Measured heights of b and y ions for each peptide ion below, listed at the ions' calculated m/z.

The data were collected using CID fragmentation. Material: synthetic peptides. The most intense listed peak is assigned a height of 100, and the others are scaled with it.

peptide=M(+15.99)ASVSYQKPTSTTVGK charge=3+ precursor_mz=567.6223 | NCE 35
219.08 11 b2
306.11 3 b3
395.72 9 y8^2+
459.77 5 y9^2+
504.74 3 b9^2+
523.80 4 y10^2+
592.33 3 y6
605.33 13 y11^2+
649.31 52 b12^2+
693.38 1 y7
698.38 40 y13^2+
699.83 1 b13^2+
741.89 100 y14^2+
777.88 16 b15^2+
783.33 3 b7
790.43 27 y8

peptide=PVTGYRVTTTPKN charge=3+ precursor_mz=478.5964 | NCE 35
197.13 6 b2
358.21 3 y3
459.26 3 y4
538.79 4 b10^2+
560.30 1 y5
568.81 9 y10^2+
619.33 100 y11^2+
651.36 4 b12^2+
661.35 2 y6
668.86 12 y12^2+
1076.57 2 b10

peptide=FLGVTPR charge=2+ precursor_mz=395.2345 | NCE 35
261.16 46 b2
272.17 2 y2
318.18 3 b3
321.70 1 y6^2+
373.22 16 y3
417.25 8 b4
472.29 2 y4
529.31 100 y5
642.39 2 y6

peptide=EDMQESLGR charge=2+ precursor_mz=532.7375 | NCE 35
175.12 10 y1
216.63 11 y4^2+
232.14 69 y2
245.08 17 b2
345.22 56 y3
376.12 39 b3
410.70 26 y7^2+
432.26 99 y4
468.22 18 y8^2+
504.18 18 b4
561.30 100 y5
633.22 10 b5
689.36 28 y6
720.25 3 b6
820.40 14 y7
833.33 10 b7
890.36 4 b8
935.43 3 y8

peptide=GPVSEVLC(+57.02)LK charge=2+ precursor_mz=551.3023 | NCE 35
254.15 18 b3
260.20 5 y2
341.18 8 b4
420.23 50 y3
424.73 1 y7^2+
470.22 13 b5
474.27 5 y8^2+
522.79 11 y9^2+
533.31 48 y4
569.29 13 b6
632.38 40 y5
682.38 27 b7
761.42 31 y6
842.41 6 b8
848.45 100 y7
947.52 16 y8
955.49 9 b9

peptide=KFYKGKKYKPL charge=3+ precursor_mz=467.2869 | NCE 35
229.15 8 y2
324.71 3 y5^2+
357.25 4 y3
376.73 3 b6^2+
388.76 4 y6^2+
417.27 11 y7^2+
439.23 3 b3
440.77 5 b7^2+
481.31 3 y8^2+
520.31 3 y4
522.31 4 b8^2+
562.84 23 y9^2+
567.33 3 b4
586.35 8 b9^2+
624.35 1 b5
634.88 2 b10^2+
636.38 100 y10^2+
648.41 5 y5
752.45 2 b6
833.52 2 y7
1043.60 3 b8

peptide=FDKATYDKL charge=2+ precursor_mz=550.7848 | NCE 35
260.20 36 y2
263.10 16 b2
355.69 3 y6^2+
363.68 4 b6^2+
375.22 12 y3
391.20 23 b3
419.74 100 y7^2+
421.19 9 b7^2+
462.23 36 b4
477.25 32 y8^2+
485.24 85 b8^2+
538.29 30 y4
563.28 23 b5
639.33 43 y5
710.37 70 y6
726.35 29 b6
838.47 32 y7
841.37 93 b7
953.49 4 y8
969.47 25 b8

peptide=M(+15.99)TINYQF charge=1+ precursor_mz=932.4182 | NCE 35
294.14 4 y2
362.17 5 b3
457.21 5 y3
476.22 19 b4
571.25 19 y4
639.28 100 b5
684.34 18 y5
767.34 91 b6
785.38 8 y6

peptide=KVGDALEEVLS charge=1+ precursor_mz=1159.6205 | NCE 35
400.22 2 b4
471.26 2 b5
584.34 6 b6
713.38 11 b7
760.41 1 y7
842.43 18 b8
941.49 65 b9
1054.58 100 b10

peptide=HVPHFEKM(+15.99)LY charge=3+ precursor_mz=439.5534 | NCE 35
182.08 64 y1
236.13 73 b4^2+
237.13 82 b2
295.17 27 y2
309.66 27 b5^2+
374.18 27 b6^2+
423.71 73 y6^2+
471.25 91 b4
492.24 9 y7^2+
511.75 18 b8^2+
540.76 82 y8^2+
568.29 100 b9^2+
570.30 27 y4
590.30 18 y9^2+
699.34 27 y5
846.41 27 y6